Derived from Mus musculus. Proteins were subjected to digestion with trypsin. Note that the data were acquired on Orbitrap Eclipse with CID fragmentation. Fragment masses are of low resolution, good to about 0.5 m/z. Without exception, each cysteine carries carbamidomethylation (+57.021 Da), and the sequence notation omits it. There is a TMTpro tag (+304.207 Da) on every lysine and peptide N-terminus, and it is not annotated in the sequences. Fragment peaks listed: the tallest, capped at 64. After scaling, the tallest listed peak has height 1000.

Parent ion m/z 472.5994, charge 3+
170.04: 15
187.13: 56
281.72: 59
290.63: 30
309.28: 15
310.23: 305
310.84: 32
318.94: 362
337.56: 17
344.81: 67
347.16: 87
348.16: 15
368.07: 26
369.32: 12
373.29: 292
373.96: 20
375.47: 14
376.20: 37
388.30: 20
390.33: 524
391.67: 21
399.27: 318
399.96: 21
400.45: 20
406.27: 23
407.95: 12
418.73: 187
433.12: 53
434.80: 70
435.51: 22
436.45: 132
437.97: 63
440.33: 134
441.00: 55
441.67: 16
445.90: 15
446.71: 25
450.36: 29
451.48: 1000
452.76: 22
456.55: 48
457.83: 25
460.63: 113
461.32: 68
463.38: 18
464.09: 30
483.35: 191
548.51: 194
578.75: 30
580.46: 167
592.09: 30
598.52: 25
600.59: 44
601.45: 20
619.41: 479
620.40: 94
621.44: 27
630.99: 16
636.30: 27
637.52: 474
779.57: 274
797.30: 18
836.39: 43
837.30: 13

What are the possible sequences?
M[+15.9949]QAQGEK
Estimated confidence: 95%

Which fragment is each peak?
b4^2 390.33
y5^2 or b5^2 418.73
y1 451.48
y2 or b2 580.46
y3 637.52
b4 779.57

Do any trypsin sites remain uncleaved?
No, none.